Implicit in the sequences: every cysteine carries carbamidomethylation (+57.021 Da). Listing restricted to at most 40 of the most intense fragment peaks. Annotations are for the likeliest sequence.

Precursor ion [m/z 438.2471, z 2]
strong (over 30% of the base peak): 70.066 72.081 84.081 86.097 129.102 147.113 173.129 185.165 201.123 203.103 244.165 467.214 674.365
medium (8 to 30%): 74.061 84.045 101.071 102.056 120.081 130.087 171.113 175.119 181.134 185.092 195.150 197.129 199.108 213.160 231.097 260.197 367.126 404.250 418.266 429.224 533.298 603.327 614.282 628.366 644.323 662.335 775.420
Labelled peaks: 147.113 = y1 +K, 260.197 = y2 +L, 404.250 = y4 +SG, 231.097 = b2 +TE, 129.102 = y1-H2O, 130.087 = y1-NH3, 628.366 = y6-NH3, 74.061 = a1, 203.103 = a2, 84.045 = imm(E-H2O), 84.081 = imm(K-NH3), 86.097 = imm(L/I), 101.071 = imm(Q), 102.056 = imm(E)
Plausible peptides:
- TEQLSGLK - 0.90
Theoretical neutral mass: 874.4760 Da | Matched intensity: 37% | Measured neutral mass: 874.480 Da | Residues whose order the peaks leave open: T1-E2, Q3-L4, S5-G6

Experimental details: Species in the dataset: Caenorhabditis elegans and Homo sapiens. Proteins were proteolysed with trypsin. Mass spectrometer Q Exactive HF, fragmentation HCD.